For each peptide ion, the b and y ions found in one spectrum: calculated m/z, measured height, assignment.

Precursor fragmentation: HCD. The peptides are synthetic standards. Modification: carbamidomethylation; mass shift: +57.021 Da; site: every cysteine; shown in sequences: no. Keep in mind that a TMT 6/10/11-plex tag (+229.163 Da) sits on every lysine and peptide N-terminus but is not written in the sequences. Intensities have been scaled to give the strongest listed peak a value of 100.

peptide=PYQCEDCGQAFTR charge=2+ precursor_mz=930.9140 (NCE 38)
175.119 (48) "y1"
276.167 (8) "y2"
327.223 (4) "b1"
423.235 (9) "y3"
490.286 (32) "b2"
494.272 (13) "y4"
618.345 (40) "b3"
679.352 (12) "y6"
778.376 (13) "b4"
839.383 (100) "y7"
907.418 (16) "b5"
954.410 (19) "y8"
1022.445 (50) "b6"
1083.452 (8) "y9"
1182.476 (6) "b7"
1239.497 (10) "b8"
1243.483 (15) "y10"
1367.556 (10) "b9"
1371.542 (11) "y11"
1438.593 (8) "b10"
1534.605 (7) "y12"

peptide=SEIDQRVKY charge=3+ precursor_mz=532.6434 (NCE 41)
182.081 (2) "y1"
317.202 (11) "b1"
397.758 (2) "y4^2"
446.245 (43) "b2"
461.787 (89) "y5^2"
479.761 (4) "b6^2"
539.339 (31) "y2"
559.329 (19) "b3"
575.843 (3) "y7^2"
638.407 (23) "y3"
640.364 (3) "y8^2"
674.356 (100) "b4"
802.414 (4) "b5"
1057.584 (1) "b7"

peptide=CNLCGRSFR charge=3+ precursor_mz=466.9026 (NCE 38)
175.119 (44) "y1"
283.164 (1) "y4^2"
311.675 (9) "y5^2"
322.187 (7) "y2"
390.201 (28) "b1"
391.690 (3) "y6^2"
409.219 (26) "y3"
448.232 (7) "y7^2"
495.744 (12) "b6^2"
504.244 (100) "b2"
505.253 (32) "y8^2"
539.260 (6) "b7^2"
612.794 (13) "b8^2"
617.328 (28) "b3"
777.359 (3) "b4"
782.373 (2) "y6"
834.380 (2) "b5"